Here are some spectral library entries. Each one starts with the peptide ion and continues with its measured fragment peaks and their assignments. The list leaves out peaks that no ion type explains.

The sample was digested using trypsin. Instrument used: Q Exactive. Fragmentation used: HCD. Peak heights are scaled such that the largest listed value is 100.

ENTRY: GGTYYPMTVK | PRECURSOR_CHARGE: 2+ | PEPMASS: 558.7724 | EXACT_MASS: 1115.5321
[129.102,32] y1-H2O
[130.086,18] y1-NH3
[136.075,100] immonium Y
[147.112,32] y1
[173.128,7] int TV-CO
[198.087,12] b3-H2O
[201.123,6] int TV
[216.097,9] b3
[229.100,9] int PM
[246.180,7] y2
[312.136,13] int PMT-H2O
[330.148,14] int PMT
[347.227,16] y3
[361.149,8] b4-H2O
[429.218,6] int PMTV
[478.265,7] y4
[575.320,50] y5
[738.382,29] y6
[901.446,9] y7
Match confidence: firm

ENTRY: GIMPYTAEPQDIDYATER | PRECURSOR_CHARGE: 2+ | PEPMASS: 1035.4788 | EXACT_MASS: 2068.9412
[104.053,40] immonium M
[136.075,25] immonium Y
[143.118,20] a2
[171.112,20] b2
[173.092,9] int TA
[175.119,16] y1
[233.128,65] int PY-CO
[261.123,44] int PY
[265.118,10] int YT
[341.145,8] int PQD
[344.160,32] int PYT-H2O
[362.170,39] int PYT
[392.163,10] int MPY
[405.209,13] y3
[433.207,14] int PYTA
[476.246,9] y4
[493.211,7] int MPYT
[562.252,24] int PYTAE
[604.279,10] y10++
[639.309,32] y5
[754.330,13] y6
[867.425,14] y7
[876.396,6] y15-NH3++
[982.442,7] y8
[1207.558,100] y10
[1336.596,14] y11
[1407.650,14] y12
Match confidence: firm